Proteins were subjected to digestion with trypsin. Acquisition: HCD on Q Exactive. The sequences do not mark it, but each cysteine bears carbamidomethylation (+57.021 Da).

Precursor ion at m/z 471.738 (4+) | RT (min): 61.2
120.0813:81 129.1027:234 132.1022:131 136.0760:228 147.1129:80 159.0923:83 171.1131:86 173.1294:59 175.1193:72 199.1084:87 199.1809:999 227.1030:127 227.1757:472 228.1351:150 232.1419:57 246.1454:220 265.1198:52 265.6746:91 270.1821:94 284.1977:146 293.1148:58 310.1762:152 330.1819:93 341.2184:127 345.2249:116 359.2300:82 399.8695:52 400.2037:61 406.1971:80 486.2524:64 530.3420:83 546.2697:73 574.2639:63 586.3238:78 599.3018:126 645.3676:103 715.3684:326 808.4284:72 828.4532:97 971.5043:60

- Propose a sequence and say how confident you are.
  LSKDGWPEYYDGKLGR, 99%

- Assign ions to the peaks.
  m/z 136.0760: Imm-Y
m/z 599.3018: y10²⁺
m/z 345.2249: y3
m/z 645.3676: y6
m/z 265.6746: y5²⁺
m/z 159.0923: Imm-W
m/z 530.3420: y5
m/z 175.1193: y1
m/z 808.4284: y7
m/z 486.2524: y8²⁺
m/z 400.2037: y10³⁺ isotope
m/z 971.5043: y8
m/z 173.1294: a2
m/z 232.1419: y2
m/z 399.8695: y10³⁺

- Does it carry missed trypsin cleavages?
  The missed-cleavage count is 2, with no cut after K3 and K13.

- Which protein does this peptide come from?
  Alkaline/neutral invertase (AXG93_2528s2080, A0A176WNW2), residues 516 to 531.

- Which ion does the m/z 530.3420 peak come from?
  The identity of the m/z 530.3420 peak is y5: the last 5 residues (GKLGR), charge 1+.

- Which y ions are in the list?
  y1, y2, y3, y5, y6, y7, y8 and y10.